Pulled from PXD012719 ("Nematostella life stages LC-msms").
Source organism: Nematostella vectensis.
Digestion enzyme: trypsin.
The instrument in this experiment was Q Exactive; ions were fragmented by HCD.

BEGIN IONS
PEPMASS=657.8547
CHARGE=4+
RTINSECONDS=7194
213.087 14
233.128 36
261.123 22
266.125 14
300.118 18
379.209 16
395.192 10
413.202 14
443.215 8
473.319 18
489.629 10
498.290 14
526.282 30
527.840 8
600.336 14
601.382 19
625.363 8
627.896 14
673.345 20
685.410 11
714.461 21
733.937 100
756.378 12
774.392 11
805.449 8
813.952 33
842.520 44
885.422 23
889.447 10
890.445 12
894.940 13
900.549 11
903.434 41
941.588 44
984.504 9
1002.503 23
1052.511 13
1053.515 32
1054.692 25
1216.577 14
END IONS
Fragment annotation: y_4 at 473.32; y_5 +Q at 601.38; y_6 +L at 714.46; y_7 +Q at 842.52; y_8 +V at 941.59; y_9^2+ +L at 527.84; y_11^2+ +SL at 627.90; y_12^2+ +D at 685.41; y_13^2+ +P at 733.94; y_13^3+ at 489.63; y_14^2+ +C(+57.02) at 813.95; b_3 +GAH at 266.13; b_4 +L at 379.21; b_5 +F at 526.28; b_6 +F at 673.35; b_7 +T at 774.39; b_8 +E at 903.43; b_9 +V at 1002.50; b_7-H2O at 756.38; b_8-H2O at 885.42; b_8-H2O^2+ at 443.22; internal PD at 213.09; internal PDS at 300.12; internal PDSL at 413.20
ID: GAHLFFTEVC(+57.02)PDSLLVQLQGIKR, 99%
Mods: carbamidomethylation on C10
Precursor error: +0.1 ppm
Share of listed intensity explained: 69%
Backbone bonds with an ion: 16 of 22
From protein: Syntaxin binding protein 1 (NEMVEDRAFT_v1g98056, A7RYS1)
Position in protein: 70-92
Species: Nematostella vectensis
Observed mass: 2627.390 Da
Order taken from the database: G1-H3, S13-L14, G20-R23